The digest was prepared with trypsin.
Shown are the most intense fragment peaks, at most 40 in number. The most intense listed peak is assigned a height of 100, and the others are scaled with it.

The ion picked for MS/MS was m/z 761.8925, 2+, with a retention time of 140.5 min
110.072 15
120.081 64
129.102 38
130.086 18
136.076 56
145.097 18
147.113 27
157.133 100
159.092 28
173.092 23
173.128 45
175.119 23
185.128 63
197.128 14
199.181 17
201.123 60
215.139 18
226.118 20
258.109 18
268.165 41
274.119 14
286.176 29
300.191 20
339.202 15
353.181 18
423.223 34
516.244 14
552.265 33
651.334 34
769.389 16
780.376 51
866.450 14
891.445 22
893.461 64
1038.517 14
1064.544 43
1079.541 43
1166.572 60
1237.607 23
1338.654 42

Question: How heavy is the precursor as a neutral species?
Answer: Subtract 1.00728 from the m/z and multiply the result by 2: 1521.770 Da.

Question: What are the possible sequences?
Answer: AITASWLEVEFEK - near certain

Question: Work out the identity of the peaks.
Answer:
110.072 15 ?
120.081 64 imm. F
129.102 38 y1-H2O+
130.086 18 y1-NH3+
136.076 56 ?
145.097 18 int(TA-CO)
147.113 27 y1+
157.133 100 a2+
159.092 28 imm. W
173.092 23 int(TA)
173.128 45 ?
175.119 23 ?
185.128 63 b2+
197.128 14 int(IT-H2O)
199.181 17 ?
201.123 60 ?
215.139 18 int(IT)
226.118 20 ?
258.109 18 ?
268.165 41 b3-H2O+
274.119 14 int(SW)
286.176 29 b3+
300.191 20 ?
339.202 15 b4-H2O+
353.181 18 ?
423.223 34 y3+
516.244 14 int(SWLE)
552.265 33 y4+
651.334 34 y5+
769.389 16 ?
780.376 51 y6+
866.450 14 ?
891.445 22 ?
893.461 64 y7+
1038.517 14 ?
1064.544 43 ?
1079.541 43 y8+
1166.572 60 y9+
1237.607 23 y10+
1338.654 42 y11+